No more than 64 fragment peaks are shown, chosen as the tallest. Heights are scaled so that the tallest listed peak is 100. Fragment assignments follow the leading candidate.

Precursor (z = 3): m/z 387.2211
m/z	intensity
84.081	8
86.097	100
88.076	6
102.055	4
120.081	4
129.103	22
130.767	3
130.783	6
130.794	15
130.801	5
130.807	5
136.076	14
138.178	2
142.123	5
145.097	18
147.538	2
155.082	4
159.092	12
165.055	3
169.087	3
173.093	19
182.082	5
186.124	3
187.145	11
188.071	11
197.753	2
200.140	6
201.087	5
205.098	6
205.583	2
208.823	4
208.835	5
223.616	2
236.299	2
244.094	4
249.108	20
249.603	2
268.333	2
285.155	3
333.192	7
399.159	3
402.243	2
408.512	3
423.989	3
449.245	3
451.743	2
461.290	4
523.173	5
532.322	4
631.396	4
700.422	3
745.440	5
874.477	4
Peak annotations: y(1) = 205.098, y(2) = 333.192, y(3) = 461.290, y(4) = 532.322, y(5) = 631.396, y(6) = 745.440, y(7) = 874.477, a(2) = 187.145, int. NVA = 285.155, imm K-17 = 84.081, imm L/I = 86.097, imm E = 102.055, imm W = 159.092
Possible peptides:
1. ITAENVAKKW (confidence 0.99)
Modified residues: none
Molecular formula: C53H86N14O15
Precursor mass error: +1.5 ppm
Share of listed intensity explained: 42%
From protein: Acetyl-CoA acetyltransferase, cytosolic (ACAT2, Q9BWD1)
Protein positions: 162-171
Taxon: Homo sapiens
Measured neutral mass: 1158.641 Da

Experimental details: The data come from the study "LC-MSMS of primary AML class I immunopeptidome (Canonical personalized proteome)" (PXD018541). Organism of origin: Homo sapiens. Experimental condition: material: leukemic blasts; clinical group: acute myeloid leukemia; extract: MHC class I peptides. Protease digestion: not performed. The instrument used was Q Exactive HF.